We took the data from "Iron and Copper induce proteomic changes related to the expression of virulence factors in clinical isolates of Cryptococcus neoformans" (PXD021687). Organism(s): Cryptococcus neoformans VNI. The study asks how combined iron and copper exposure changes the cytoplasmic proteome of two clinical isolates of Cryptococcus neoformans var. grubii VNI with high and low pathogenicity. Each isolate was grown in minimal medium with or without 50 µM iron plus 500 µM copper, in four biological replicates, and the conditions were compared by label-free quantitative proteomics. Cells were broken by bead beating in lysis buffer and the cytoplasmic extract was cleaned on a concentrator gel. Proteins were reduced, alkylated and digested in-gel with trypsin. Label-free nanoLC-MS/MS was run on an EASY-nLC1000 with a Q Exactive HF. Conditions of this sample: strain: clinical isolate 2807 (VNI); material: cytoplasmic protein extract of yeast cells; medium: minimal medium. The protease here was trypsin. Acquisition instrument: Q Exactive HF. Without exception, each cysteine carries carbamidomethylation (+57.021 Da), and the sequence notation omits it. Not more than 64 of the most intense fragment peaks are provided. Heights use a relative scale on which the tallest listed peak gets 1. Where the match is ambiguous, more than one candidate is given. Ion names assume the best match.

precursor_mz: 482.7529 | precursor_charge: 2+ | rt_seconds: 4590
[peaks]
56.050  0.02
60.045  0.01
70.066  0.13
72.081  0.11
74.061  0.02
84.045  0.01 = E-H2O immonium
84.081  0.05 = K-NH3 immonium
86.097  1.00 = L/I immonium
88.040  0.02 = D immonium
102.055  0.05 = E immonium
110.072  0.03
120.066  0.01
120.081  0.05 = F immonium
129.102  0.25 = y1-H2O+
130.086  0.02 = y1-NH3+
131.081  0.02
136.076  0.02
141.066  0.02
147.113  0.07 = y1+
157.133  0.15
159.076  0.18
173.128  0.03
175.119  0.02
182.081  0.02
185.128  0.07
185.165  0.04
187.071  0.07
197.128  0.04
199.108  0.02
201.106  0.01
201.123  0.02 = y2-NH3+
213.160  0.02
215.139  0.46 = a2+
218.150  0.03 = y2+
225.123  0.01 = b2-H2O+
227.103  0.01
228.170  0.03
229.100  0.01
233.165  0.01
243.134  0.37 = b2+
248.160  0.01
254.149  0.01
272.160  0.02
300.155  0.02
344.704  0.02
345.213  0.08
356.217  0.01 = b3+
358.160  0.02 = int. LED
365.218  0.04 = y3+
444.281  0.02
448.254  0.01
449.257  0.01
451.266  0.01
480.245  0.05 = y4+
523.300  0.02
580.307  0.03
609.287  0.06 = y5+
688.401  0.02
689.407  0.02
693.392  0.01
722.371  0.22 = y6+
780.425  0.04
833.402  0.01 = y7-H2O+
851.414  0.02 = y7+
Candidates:
1. LELEDFAK	99%
Chemical formula: C44H69N9O15; Monoisotopic mass: 963.4913 Da; Intensity explained: 66%; Order taken from the database: none